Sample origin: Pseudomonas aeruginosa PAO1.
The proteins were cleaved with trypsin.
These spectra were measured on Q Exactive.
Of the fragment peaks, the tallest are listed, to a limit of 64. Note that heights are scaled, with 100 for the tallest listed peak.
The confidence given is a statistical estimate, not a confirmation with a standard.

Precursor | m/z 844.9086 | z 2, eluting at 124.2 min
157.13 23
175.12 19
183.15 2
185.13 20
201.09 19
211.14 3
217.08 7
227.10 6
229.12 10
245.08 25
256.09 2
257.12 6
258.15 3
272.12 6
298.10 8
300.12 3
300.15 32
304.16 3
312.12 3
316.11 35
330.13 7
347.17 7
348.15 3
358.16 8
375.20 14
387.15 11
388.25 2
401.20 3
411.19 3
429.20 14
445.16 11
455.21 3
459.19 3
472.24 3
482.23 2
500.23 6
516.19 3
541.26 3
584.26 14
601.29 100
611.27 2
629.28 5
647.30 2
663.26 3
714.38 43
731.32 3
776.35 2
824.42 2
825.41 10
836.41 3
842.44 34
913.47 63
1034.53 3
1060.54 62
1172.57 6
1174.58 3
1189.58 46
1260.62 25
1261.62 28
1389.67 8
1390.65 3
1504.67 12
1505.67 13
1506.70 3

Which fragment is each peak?
175.12 → y1
304.16 → y2
375.20 → y3
601.29 → y5
714.38 → y6
842.44 → y7
913.47 → y8
1060.54 → y9
1189.58 → y10
1260.62 → y11
1389.67 → y12
185.13 → b2
300.15 → b3
429.20 → b4
500.23 → b5
629.28 → b6
776.35 → b7
584.26 → y5-NH3
824.42 → y7-H2O
825.41 → y7-NH3
411.19 → b4-H2O
482.23 → b5-H2O
611.27 → b6-H2O
157.13 → a2
401.20 → a4
472.24 → a5
183.15 → internal-LP-CO
201.09 → internal-EA
211.14 → internal-LP
217.08 → internal-DE-CO
227.10 → internal-PE
229.12 → internal-LD
245.08 → internal-DE
298.10 → internal-DEA-H2O
312.12 → internal-EAE-H2O
316.11 → internal-DEA
330.13 → internal-EAE
347.17 → internal-FAQ
348.15 → internal-AEF
445.16 → internal-DEAE
1261.62 → y11 isotope

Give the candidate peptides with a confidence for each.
{"ALDEAEFAQLPEAER": "99%"}

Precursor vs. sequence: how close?
m/z (calc) = 844.9099; error = -1.6 ppm.

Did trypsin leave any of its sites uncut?
None present.